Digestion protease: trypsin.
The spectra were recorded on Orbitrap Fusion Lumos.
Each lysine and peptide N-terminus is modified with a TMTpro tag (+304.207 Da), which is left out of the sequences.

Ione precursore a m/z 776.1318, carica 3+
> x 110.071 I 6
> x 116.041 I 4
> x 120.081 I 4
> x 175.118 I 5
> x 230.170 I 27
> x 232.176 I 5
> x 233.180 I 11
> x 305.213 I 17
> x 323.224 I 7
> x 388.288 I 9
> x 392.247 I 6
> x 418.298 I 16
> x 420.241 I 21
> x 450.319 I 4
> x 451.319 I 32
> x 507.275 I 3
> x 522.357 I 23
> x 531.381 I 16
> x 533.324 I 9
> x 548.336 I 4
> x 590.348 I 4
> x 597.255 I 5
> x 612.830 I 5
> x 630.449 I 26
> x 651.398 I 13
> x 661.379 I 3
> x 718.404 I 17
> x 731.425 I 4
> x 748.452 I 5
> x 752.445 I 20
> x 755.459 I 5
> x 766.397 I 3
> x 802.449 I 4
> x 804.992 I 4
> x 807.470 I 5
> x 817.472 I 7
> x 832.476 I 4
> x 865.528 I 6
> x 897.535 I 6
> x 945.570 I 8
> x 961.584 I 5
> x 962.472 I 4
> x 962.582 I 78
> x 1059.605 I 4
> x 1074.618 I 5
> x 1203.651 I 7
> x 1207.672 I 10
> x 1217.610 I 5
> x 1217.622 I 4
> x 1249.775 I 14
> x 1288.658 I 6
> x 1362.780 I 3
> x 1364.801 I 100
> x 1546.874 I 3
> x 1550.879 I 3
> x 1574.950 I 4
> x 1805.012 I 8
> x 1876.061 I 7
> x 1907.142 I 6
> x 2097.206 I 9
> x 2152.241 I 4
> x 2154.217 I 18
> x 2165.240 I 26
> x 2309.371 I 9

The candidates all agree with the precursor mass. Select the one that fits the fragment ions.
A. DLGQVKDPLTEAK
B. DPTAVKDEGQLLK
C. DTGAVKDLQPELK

A: DLGQVKDPLTEAK.

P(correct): 0.99
Fragment assignments:
305.21  whole tag
392.25  a1
420.24  b1
451.32  y1
522.36  y2
533.32  b2
548.34  internal KD
590.35  b3
651.40  y3
718.40  b4
731.43  b8++
752.45  y4
755.46  y8++
804.99  y9++
817.47  b5
865.53  y5
897.54  y11++
962.58  y6
1059.61  y7-H2O
1249.78  b6
1364.80  b7
1574.95  b9
1805.01  b11
1876.06  b12
1907.14  y12